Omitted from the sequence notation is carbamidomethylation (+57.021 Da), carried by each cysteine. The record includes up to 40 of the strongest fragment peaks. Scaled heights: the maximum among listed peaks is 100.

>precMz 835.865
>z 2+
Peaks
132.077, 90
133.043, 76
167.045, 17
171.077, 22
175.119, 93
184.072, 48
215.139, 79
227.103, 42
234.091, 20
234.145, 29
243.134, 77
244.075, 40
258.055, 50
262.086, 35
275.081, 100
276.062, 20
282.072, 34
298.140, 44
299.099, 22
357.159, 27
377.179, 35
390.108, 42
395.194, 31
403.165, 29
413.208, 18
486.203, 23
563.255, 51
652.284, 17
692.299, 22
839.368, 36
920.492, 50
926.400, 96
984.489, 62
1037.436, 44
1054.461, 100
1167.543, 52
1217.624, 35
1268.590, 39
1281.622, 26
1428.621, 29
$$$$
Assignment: NCDPEAPLMM[Oxidation]YVSK
Chance of being right: 0.50
Runners-up: NCDPEAPLM[Oxidation]MYVSK - 0.40
Measured neutral mass: 1669.715 Da
Assigned peaks for the first candidate: Imm-C(cam) (133.043) | y2 (234.145) | b2-NH3 (258.055) | b2 (275.081) | b3 (390.108) | y8-CH4SO (920.492) | y8 (984.489) | y10-NH3 (1167.543) | y11-CH4SO (1217.624) | y11 (1281.622)

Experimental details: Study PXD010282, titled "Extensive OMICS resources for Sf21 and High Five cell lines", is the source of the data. The study covers Spodoptera frugiperda and Trichoplusia ni. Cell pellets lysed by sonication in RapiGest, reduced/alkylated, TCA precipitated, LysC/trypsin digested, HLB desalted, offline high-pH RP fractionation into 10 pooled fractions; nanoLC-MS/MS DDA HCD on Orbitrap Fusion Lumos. The sample: strain: Sf21; material: cells; extract: tryptic peptides, high pH reversed-phase prefractionated; method: MaxQuant Andromeda peak list, HCD FTMS. The digest was prepared with trypsin. Processing: isotope clusters collapsed and converted to charge 1; other peaks left as measured.